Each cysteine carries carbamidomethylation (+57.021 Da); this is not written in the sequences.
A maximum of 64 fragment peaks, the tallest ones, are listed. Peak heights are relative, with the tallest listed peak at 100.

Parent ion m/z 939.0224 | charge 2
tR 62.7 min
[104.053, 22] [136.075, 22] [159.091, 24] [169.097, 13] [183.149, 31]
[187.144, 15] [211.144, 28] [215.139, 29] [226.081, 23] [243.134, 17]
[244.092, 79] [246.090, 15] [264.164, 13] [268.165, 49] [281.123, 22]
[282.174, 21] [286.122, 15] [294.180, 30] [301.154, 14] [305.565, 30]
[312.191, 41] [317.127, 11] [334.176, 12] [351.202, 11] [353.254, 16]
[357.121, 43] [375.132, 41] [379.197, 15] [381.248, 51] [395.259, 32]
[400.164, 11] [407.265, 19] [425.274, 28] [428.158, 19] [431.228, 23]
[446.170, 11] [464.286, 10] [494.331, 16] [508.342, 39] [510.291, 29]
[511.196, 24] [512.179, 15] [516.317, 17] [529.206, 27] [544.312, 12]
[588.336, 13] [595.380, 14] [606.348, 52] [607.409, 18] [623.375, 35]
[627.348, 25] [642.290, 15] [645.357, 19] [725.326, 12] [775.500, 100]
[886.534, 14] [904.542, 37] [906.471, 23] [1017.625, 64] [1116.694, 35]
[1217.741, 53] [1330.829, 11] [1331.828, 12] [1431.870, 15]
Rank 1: ENMATLTVLEPAVIIEK[Label:13C(6)]
Match confidence: 99%
Chemical formula: C77[13C]6H143N19O27S | Cleavages seen: 13 of 16 | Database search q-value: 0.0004 | Protein's organism: Mus musculus | Order taken from the database: E1-N2, P11-A12, E16-K17
Annotated peaks:
m/z 104.053: immonium M
m/z 169.097: PA internal
m/z 187.144: TL-CO internal
m/z 215.139: TL internal
m/z 226.081: b2-H2O
m/z 243.134: LE internal
m/z 244.092: b2
m/z 246.090: NM internal
m/z 264.164: y2-H2O
m/z 268.165: PAV internal
m/z 282.174: y2
m/z 317.127: NMA internal
m/z 357.121: b3-H2O
m/z 375.132: b3
m/z 381.248: PAVI internal
m/z 395.259: y3
m/z 428.158: b4-H2O
m/z 446.170: b4
m/z 494.331: PAVII internal
m/z 508.342: y4
m/z 529.206: b5-H2O
m/z 607.409: y5
m/z 623.375: PAVIIE internal
m/z 642.290: b6-H2O
m/z 775.500: y7
m/z 886.534: y8-H2O
m/z 904.542: y8
m/z 1017.625: y9
m/z 1116.694: y10
m/z 1217.741: y11
m/z 1330.829: y12
m/z 1331.828: y12 isotope
m/z 1431.870: y13

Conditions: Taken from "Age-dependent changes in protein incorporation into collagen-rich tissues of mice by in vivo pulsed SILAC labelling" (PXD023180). The sample comes from Mus musculus. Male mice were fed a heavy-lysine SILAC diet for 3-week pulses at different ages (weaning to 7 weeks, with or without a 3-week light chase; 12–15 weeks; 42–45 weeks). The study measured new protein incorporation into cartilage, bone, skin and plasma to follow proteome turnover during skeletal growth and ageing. Sample details: treatment: pulsed SILAC heavy lysine diet. Proteolytic enzyme: trypsin. MS/MS fragmentation: HCD.